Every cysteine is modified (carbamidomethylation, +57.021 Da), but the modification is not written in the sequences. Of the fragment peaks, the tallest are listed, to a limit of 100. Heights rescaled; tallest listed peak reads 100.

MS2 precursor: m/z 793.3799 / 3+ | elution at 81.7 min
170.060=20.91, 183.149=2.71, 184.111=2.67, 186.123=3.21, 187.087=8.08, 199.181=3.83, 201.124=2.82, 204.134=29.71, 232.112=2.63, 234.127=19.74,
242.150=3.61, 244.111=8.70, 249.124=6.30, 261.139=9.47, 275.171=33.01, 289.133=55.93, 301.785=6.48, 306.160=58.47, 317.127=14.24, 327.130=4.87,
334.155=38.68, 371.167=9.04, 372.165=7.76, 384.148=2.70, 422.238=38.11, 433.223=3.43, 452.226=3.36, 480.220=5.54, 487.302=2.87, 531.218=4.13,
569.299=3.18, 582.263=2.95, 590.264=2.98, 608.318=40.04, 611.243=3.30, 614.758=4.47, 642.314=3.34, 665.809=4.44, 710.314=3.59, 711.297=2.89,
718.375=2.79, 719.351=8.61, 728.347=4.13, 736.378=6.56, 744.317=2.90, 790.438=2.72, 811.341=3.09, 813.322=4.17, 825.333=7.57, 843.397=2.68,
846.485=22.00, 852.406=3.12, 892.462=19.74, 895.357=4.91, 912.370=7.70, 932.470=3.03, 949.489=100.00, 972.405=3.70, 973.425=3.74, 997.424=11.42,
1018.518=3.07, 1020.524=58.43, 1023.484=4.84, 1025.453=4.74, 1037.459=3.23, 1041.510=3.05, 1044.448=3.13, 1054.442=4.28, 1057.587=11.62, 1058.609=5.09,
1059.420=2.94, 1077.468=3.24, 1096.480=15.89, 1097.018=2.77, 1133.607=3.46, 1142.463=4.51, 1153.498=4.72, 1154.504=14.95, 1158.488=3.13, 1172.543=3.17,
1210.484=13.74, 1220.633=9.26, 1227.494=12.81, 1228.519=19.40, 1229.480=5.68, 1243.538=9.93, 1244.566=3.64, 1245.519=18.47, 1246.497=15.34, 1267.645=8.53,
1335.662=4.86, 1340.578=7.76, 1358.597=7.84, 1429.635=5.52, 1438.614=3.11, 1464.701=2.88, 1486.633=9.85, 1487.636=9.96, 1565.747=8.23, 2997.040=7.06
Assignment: WFVDGAHTEDSLAGVGQWFAGK (confident)
Modified residues: none
Elemental formula: C110H152N28O32
Monoisotopic mass: 2377.1127 Da
Mass error: +2.2 ppm
Matched intensity: 54%
Bonds covered: 15 of 21
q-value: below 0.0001
Protein match: Folylpolyglutamate synthase (SMACR_01579, A0A8S8ZWX3)
Location: 61-82
Measured neutral mass: 2377.118 Da
Stretches of unproven order: W1-F2, D4-H7, V15-G16, G21-K22
Interpreted peaks: 204.13: y2; 275.17: y3; 422.24: y4; 608.32: y5; 736.38: y6; 892.46: y8; 949.49: y9; 1020.52: y10; 1133.61: y11; 1220.63: y12; 1335.66: y13; 1464.70: y14; 1565.75: y15; 334.16: b2; 433.22: b3; 1158.49: b10; 1245.52: b11; 1358.60: b12; 1429.64: b13; 1486.63: b14; 186.12: y2-H2O; 719.35: y6-NH3; 932.47: y9-NH3; 843.40: y16-NH3++; 1025.45: b9-H2O; 1227.49: b11-H2O; 1340.58: b12-H2O; 306.16: a2; 201.12: internal SL; 242.15: internal LAG; 372.17: internal GQW; 1487.64: b14 iso1

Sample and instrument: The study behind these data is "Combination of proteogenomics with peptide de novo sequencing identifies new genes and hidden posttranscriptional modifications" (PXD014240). Origin (species): Sordaria macrospora. Experimental condition: strain: R19027 (wild type); genotype: wild type; genome: PRJNA391581; material: mycelium; time: 7 days; medium: BMM liquid medium; method: trypsin digestion, pH 8. The peptides come from proteins digested with trypsin.